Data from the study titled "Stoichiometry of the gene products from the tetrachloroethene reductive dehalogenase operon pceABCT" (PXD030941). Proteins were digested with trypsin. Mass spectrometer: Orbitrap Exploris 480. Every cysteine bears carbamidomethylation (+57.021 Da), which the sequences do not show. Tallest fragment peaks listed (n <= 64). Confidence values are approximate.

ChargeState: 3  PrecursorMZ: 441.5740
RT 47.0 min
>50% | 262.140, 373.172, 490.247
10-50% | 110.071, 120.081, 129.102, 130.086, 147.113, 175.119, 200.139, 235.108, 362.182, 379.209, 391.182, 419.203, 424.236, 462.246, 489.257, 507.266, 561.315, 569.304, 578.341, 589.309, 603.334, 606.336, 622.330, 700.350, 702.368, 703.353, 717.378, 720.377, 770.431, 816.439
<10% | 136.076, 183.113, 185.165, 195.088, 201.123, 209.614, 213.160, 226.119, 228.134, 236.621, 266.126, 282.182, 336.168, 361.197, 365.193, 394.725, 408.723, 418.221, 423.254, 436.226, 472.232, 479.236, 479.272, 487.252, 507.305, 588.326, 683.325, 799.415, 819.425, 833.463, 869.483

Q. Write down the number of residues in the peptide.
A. The peptide is 12 residues long.

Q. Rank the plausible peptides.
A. QLHGAVNLVEDK
Match confidence: firm, 99%

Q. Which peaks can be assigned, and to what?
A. 110.07 is immonium H | 129.10 is y1-H2O | 130.09 is y1-NH3 | 147.11 is y1 | 185.17 is LV-CO internal | 195.09 is HG internal | 200.14 is NL-CO internal | 209.61 is b4-H2O^2 | 213.16 is LV internal | 228.13 is NL internal | 236.62 is y4-H2O^2 | 262.14 is y2 | 266.13 is HGA internal | 361.20 is b3-H2O | 362.18 is b3-NH3 | 365.19 is HGAV internal | 373.17 is y3-H2O | 379.21 is b3 | 391.18 is y3 | 408.72 is y7^2 | 418.22 is b4-H2O | 419.20 is b4-NH3 | 436.23 is b4 | 479.27 is a5 | 489.26 is b5-H2O | 490.25 is y4 | 507.27 is b5 | 578.34 is a6 | 588.33 is b6-H2O | 589.31 is b6-NH3 | 603.33 is y5 | 606.34 is b6 | 700.35 is y6-NH3 | 702.37 is b7-H2O | 703.35 is b7-NH3 | 717.38 is y6 | 720.38 is b7 | 799.42 is y7-NH3 | 816.44 is y7 | 833.46 is b8 | 869.48 is y8-H2O

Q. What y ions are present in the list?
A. y1, y2, y3, y4, y5, y6 and y7.

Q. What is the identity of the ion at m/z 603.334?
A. m/z 603.334 is assigned as y5, that is, the last 5 residues (LVEDK), charge 1+.